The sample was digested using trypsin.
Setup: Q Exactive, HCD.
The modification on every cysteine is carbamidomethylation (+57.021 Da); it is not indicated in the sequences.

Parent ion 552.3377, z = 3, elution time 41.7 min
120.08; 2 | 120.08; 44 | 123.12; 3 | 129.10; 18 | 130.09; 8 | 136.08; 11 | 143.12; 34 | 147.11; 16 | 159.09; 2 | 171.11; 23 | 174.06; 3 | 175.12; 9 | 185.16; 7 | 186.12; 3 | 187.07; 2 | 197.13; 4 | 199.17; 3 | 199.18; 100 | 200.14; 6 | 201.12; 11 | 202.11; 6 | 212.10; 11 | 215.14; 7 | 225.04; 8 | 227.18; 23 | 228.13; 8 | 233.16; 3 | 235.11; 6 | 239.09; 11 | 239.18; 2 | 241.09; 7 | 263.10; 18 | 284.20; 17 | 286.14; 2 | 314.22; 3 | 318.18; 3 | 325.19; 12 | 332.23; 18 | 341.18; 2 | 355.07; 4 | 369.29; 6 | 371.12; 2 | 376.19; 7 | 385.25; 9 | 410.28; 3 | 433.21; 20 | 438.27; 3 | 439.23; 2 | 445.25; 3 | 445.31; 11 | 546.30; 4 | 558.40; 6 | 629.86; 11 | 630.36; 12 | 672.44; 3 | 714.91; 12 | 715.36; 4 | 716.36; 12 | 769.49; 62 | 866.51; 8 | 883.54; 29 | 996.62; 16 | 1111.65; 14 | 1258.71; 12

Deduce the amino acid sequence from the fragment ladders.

The 3+ precursor ion, m/z 552.3377, has neutral mass 1653.991 Da.

Beginning at water plus a proton (19.018), read the y ions from the C-terminus:
y1 147.11: +128.09 = K
y3 332.23: +185.12 = a gap consistent with G + K
y4 445.31: +113.08 = L/I
y5 558.40: +113.09 = L/I
y6 672.44: +114.04 = N
y7 769.49: +97.05 = P
y8 883.54: +114.05 = N
y9 996.62: +113.08 = L/I
y10 1111.65: +115.03 = D
y11 1258.71: +147.06 = F
Taking the last y ion from MH+ leaves 396.29 = a gap (residues unknown)

b ions read from the N-terminal end; the starting point is a proton (1.007):
b2 227.18: +226.17 = a mass that would fit L/I + L/I
b3 284.20: +57.02 = G

b 284.20 plus y 1258.71 differs from the neutral mass plus two protons by 113.10 = L/I

Sequence with mass gaps: [226.17]GLFDLNPNLL[185.12]K. I and L are not distinguished.

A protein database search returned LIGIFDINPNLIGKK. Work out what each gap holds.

226.17 Da is LI, whose residues add up to 226.168.
185.12 Da is GK, whose residues add up to 185.116.
Peptide mass: 1653.982 Da (calculated).

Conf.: 99%
Matched peaks:
120.08 imm F
129.10 y1-H2O
130.09 y1-NH3
143.12 internal-IG-CO
147.11 y1
171.11 internal-IG
186.12 internal-GK
199.18 a2
200.14 internal-IN-CO
212.10 internal-NP
227.18 b2
228.13 internal-IN
235.11 internal-FD-CO
263.10 internal-FD
284.20 b3
314.22 y3-H2O
318.18 internal-GIF
325.19 internal-INP
332.23 y3
376.19 internal-IFD
385.25 y7^2
433.21 internal-GIFD
438.27 internal-PNLI
439.23 internal-INPN
445.31 y4
558.40 y5
629.86 y11^2
630.36 y11^2 iso1
672.44 y6
714.91 y13^2
769.49 y7
866.51 y8-NH3
883.54 y8
996.62 y9
1111.65 y10
1258.71 y11